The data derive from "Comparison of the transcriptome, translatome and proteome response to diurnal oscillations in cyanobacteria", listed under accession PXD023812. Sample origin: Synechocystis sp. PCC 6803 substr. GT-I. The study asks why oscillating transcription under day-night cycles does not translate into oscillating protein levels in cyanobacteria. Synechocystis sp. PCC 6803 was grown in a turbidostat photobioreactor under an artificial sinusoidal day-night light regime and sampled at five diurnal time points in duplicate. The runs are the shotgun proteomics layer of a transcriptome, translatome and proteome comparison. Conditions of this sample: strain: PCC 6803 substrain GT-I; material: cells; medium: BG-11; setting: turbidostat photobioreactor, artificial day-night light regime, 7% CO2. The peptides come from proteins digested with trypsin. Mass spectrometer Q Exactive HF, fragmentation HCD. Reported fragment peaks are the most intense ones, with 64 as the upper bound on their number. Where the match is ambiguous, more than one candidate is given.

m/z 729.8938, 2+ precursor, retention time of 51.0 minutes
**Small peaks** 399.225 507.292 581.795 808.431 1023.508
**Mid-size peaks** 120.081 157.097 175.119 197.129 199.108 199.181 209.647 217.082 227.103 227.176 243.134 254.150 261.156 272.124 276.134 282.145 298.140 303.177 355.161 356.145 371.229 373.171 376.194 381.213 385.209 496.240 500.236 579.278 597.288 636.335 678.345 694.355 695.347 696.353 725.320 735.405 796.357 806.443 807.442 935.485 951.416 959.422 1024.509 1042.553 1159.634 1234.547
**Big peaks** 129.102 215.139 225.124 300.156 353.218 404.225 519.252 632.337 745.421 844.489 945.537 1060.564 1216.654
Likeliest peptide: ELGVDTVLIDTAGR
Assignment confidence: near certain, 99%
Runners-up: n/a
Intensity explained: 73%
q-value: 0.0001
Source protein: Signal recognition particle protein (ffh, P74214)
Residues: 180-193
Taxon: Synechocystis sp.
Stretches of unproven order: E1-L2, A12-G13
Ions assigned: {"y1": 175.119, "y3": 303.177, "y4": 404.225, "y5": 519.252, "y6": 632.337, "y7": 745.421, "y8": 844.489, "y9": 945.537, "y10": 1060.564, "y11": 1159.634, "y12": 1216.654, "b2": 243.134, "b3": 300.156, "b4": 399.225, "y10-H2O": 1042.553, "b2-H2O": 225.124, "b3-H2O": 282.145, "b4-H2O": 381.213, "b5-H2O": 496.240, "b6-H2O": 597.288, "b7-H2O": 696.353, "a2": 215.139, "a4": 371.229, "int. GV-CO": 129.102, "int. GV": 157.097, "int. LI-CO": 199.181, "int. DT": 217.082, "int. LI": 227.176, "int. GVD": 272.124, "int. GVDT": 373.171, "int. LGVD": 385.209}